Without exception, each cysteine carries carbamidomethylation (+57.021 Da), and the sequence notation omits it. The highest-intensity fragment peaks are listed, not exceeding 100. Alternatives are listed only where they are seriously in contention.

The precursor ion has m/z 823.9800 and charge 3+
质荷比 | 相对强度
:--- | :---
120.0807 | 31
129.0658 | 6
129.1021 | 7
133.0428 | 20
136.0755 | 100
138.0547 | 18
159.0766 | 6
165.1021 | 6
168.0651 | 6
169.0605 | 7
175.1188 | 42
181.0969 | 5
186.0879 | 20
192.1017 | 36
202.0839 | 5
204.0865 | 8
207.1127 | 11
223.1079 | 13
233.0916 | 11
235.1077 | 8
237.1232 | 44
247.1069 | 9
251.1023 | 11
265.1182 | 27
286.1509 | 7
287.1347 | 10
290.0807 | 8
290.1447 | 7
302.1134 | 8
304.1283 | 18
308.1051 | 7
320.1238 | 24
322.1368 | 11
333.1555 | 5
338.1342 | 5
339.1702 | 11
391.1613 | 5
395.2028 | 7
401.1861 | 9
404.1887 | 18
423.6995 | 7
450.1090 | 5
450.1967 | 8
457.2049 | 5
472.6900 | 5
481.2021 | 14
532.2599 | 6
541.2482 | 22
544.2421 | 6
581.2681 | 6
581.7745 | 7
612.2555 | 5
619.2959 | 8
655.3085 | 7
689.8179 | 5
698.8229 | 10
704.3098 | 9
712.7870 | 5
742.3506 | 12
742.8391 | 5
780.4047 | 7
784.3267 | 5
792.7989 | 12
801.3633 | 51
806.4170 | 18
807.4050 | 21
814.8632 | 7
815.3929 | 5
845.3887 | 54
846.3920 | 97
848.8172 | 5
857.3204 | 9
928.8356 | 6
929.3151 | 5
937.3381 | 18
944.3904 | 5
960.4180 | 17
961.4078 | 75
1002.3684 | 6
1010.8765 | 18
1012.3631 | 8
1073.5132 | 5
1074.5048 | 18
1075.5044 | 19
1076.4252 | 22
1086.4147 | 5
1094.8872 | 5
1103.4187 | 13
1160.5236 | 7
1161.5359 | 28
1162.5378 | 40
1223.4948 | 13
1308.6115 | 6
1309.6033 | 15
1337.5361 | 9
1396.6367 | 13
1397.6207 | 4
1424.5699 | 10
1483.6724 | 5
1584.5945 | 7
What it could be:
1. YTGQFCECSNFDCPYHNDR, probability 99%
Modifications: only the fixed ones | Elemental formula: C103H140N30O36S3 | Mass error: -1.1 ppm | Share of listed intensity explained: 51% | Bond coverage: 17 of 18 | Organism: Dicentrarchus labrax | Order not fixed by the main ion series: Y1-T2
Fragment assignments: 120.08 -> Imm-F, 133.04 -> Imm-C(cam), 136.08 -> Imm-Y, 159.08 -> internal TG, 175.12 -> y1, 186.09 -> internal GQ, 202.08 -> internal SN, 237.12 -> a2, 247.11 -> b2-H2O, 265.12 -> b2, 287.13 -> internal TGQ, 290.08 -> internal CE, 290.14 -> y2, 304.13 -> b3-H2O, 308.11 -> internal FC, 322.14 -> b3, 333.16 -> internal GQF, 401.19 -> y6++, 404.19 -> y3, 450.11 -> internal CEC, 450.20 -> b4, 472.69 -> y7-NH3++, 481.20 -> y7++, 541.25 -> y4, 612.26 -> y9++, 704.31 -> y5, 712.79 -> y11++, 784.33 -> y6-NH3, 792.80 -> y12++, 801.36 -> y6, 848.82 -> y13-NH3++, 857.32 -> y13++, 928.84 -> y14-NH3++, 937.34 -> y14++, 961.41 -> y7, 1002.37 -> y15-NH3++, 1010.88 -> y15++, 1076.43 -> y8, 1094.89 -> y17-NH3++, 1103.42 -> y17++, 1223.49 -> y9, 1337.54 -> y10, 1424.57 -> y11, 1584.59 -> y12

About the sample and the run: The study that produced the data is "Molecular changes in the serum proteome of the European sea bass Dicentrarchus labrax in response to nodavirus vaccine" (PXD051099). The origin of the sample is Dicentrarchus labrax. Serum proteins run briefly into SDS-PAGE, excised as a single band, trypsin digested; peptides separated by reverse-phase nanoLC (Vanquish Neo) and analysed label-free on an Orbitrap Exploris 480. Digested with trypsin. Note that the instrument was Orbitrap Exploris 480.